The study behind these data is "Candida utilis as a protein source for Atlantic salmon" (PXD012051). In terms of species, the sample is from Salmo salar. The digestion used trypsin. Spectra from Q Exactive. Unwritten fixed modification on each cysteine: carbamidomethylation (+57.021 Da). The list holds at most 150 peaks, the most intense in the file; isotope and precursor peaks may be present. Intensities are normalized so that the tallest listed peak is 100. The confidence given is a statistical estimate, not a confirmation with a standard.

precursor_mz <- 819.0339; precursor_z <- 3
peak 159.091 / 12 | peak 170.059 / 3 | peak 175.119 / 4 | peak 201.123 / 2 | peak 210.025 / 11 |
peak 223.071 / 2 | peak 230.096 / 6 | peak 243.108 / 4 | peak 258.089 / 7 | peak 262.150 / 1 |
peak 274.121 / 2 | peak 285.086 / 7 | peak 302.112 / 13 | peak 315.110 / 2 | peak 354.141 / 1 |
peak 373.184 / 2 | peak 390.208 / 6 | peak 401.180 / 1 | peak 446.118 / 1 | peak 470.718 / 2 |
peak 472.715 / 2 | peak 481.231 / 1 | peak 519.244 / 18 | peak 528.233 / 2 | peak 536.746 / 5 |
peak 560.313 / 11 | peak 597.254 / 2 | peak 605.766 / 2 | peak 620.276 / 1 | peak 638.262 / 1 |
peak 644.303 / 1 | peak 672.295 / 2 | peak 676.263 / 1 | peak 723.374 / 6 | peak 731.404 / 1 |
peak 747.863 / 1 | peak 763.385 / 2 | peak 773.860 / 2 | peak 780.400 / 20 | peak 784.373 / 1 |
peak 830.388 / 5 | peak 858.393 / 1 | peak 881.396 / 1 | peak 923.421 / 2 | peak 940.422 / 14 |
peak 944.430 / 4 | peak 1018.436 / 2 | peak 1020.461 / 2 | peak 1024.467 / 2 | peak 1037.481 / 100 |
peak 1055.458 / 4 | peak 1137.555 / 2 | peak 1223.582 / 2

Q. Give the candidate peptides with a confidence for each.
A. WDVKDWNQCSVPCGYGIQSR - 99%

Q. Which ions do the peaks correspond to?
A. imm(W) 159.091, y1 175.119, PC-CO internal 230.096, NQ internal 243.108, PC internal 258.089, y2 262.150, a2 274.121, b2 302.112, PCG internal 315.110, a3 373.184, y3 390.208, b3 401.180, y8²⁺ 470.718, b7²⁺ 472.715, y9²⁺ 519.244, b8-NH3²⁺ 528.233, b8²⁺ 536.746, y5 560.313, b5 644.303, y6 723.374, y7 780.400, b6 830.388, y8 940.422, b7 944.430, y9-NH3 1020.461, y9 1037.481, b8-NH3 1055.458, y11 1223.582

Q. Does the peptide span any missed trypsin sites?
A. It contains 1, located after K4.

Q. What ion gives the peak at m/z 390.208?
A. Identity of m/z 390.208: y3 - the last 3 residues (QSR), charge 1+.